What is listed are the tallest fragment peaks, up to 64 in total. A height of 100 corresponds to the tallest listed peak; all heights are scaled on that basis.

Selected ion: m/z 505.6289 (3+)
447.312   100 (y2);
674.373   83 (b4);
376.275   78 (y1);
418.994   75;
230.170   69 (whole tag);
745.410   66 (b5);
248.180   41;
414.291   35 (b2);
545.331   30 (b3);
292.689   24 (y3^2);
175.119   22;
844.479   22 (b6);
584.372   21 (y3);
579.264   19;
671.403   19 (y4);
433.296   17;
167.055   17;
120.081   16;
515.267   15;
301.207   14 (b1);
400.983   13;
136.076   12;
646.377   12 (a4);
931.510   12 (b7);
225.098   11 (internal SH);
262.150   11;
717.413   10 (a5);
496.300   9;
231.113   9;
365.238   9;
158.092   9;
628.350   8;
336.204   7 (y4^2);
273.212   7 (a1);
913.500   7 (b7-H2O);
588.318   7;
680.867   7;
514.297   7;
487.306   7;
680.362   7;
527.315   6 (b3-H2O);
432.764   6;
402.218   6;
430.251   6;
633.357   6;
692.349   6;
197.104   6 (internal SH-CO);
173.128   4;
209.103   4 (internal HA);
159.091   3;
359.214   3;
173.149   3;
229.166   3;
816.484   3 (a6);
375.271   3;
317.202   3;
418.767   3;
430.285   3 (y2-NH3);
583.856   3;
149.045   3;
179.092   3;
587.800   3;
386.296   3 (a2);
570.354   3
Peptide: (+229.16)-ALMEAVSHAK(+229.16) [99%]
Formula: C61[13C]8H117N15[15N]2O18S
Calculated mass: 1513.8692 Da
Mass error: -2.9 ppm
Cleavages seen: 9 of 9
Source protein: Brefeldin A-inhibited guanine nucleotide-exchange protein 2 (ARFGEF2, Q9Y6D5)
Location: 869-878
Protein's organism: Homo sapiens
Stretches of unproven order: none

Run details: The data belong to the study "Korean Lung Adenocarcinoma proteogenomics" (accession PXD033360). The sample originates from Homo sapiens. Enzyme: trypsin. Fragment spectra were generated by HCD and measured on Q Exactive.